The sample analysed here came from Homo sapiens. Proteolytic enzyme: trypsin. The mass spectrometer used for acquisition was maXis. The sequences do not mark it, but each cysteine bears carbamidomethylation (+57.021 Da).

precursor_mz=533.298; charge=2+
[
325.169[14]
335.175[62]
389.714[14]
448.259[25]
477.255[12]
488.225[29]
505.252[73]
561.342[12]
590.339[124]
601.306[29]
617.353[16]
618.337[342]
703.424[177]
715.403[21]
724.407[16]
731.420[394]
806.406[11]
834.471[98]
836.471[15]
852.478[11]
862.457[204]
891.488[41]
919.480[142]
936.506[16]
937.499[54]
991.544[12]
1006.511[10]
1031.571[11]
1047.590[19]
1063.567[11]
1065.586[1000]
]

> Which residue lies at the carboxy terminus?
It is lysine (K).

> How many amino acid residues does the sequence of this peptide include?
It contains 9 residues.

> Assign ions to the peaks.
y3 at 335.175; y4 at 448.259; a4 at 477.255; b4-NH3 at 488.225; b4 at 505.252; y5 at 561.342; a5 at 590.339; b5-NH3 at 601.306; b5 at 618.337; a6 at 703.424; y6 at 724.407; b6 at 731.420; a7 at 834.471; b7 at 862.457; a8 at 891.488; b8 at 919.480; y8-NH3 at 991.544; p at 1065.586

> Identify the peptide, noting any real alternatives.
1) GRQYLIMGK: 0.99

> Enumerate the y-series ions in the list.
y3, y4, y5 and y6.

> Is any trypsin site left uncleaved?
Total missed: 1 (after R2).

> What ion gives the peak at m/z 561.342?
m/z 561.342, ion y5, the last 5 residues (LIMGK), charge 1+.